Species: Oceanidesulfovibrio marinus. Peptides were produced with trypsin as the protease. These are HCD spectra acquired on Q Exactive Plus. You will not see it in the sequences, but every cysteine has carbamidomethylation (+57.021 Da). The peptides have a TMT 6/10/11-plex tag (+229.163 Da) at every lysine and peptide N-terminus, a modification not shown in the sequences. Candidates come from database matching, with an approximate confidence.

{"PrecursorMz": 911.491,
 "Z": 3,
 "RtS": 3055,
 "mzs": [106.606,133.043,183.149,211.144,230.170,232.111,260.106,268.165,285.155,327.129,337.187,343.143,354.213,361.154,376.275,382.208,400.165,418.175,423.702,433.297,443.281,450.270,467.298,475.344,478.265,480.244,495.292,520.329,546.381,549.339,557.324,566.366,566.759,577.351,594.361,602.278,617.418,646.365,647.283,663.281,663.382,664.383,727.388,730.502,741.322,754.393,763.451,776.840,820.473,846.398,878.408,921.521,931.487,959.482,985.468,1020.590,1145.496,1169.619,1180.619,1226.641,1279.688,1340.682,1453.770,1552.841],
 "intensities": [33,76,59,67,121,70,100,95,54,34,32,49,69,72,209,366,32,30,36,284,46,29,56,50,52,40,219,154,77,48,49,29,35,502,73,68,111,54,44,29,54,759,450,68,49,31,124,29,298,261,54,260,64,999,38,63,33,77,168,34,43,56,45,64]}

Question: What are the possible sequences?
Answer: NVNCEIPLGNLVCVTGVSGSGK 0.99

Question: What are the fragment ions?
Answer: 376.275 y(1), 433.297 y(2), 520.329 y(3), 577.351 y(4), 664.383 y(5), 763.451 y(6), 820.473 y(7), 921.521 y(8), 1020.590 y(9), 1180.619 y(10), 1279.688 y(11), 443.281 b(2), 557.324 b(3), 846.398 b(5), 959.482 b(6), 1169.619 b(8), 1226.641 b(9), 1340.682 b(10), 1453.770 b(11), 1552.841 b(12), 931.487 a(6), 183.149 int. IP-CO, 211.144 int. IP, 232.111 int. VC-CO, 260.106 int. VC, 268.165 int. PLG, 285.155 int. LGN, 343.143 int. CVT-H2O, 361.154 int. CVT, 382.208 int. PLGN, 418.175 int. CVTG, 495.292 int. PLGNL, 594.361 int. PLGNLV, 133.043 imm(C(cam)), 230.170 intact tag

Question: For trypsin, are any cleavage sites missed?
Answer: Missed sites: 0.

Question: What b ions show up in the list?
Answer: b2, b3, b5, b6, b8, b9, b10, b11 and b12.